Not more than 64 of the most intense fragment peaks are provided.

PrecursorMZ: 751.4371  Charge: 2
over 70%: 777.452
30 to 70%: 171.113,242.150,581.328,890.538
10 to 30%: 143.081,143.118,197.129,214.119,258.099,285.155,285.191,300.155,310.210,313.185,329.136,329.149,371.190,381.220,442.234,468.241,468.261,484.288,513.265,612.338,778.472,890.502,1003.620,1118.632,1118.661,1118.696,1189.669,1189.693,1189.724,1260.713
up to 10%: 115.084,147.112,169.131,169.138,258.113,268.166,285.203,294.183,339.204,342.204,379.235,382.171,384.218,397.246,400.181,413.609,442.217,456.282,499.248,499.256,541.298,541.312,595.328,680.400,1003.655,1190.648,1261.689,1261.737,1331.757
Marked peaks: 147.112 [y1] | 294.183 [y2] | 381.220 [y3] | 468.241 [y4] | 581.328 [y5] | 680.400 [y6] | 777.452 [y7] | 890.538 [y8] | 1003.620 [y9] | 1118.632 [y10] | 1189.693 [y11] | 595.328 [y11(2+)] | 1260.713 [y12] | 1331.757 [y13] | 171.113 [b2] | 242.150 [b3] | 313.185 [b4] | 384.218 [b5] | 499.248 [b6] | 612.338 [b7] | 1190.648 [b13-H2O] | 143.118 [a2] | 285.191 [a4] | 115.084 [internal AA-CO] | 143.081 [internal AA] | 169.131 [internal PV-CO] | 197.129 [internal PV] | 214.119 [internal AAA] | 258.113 [internal AAD] | 285.155 [internal AAAA] | 300.155 [internal ADL] | 310.210 [internal IPV] | 329.149 [internal AAAD] | 342.204 [internal DLI] | 371.190 [internal AADL] | 397.246 [internal PVLS] | 1261.737 [y12 isotope]
Peptide: VAAAADLIPVLSSFK
Reliability: very high, 99%
Next best: none found
Modifications: none
Elemental formula: C70H116N16O20
Calculated mass: 1500.8552 Da
Error: +3.0 ppm
Bonds covered: 13 of 14
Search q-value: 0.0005
Observed mass: 1500.860 Da

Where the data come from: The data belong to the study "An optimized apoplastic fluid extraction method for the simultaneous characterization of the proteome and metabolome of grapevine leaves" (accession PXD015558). organism=Vitis vinifera. The protease used was trypsin. Analysis was carried out on TripleTOF 6600.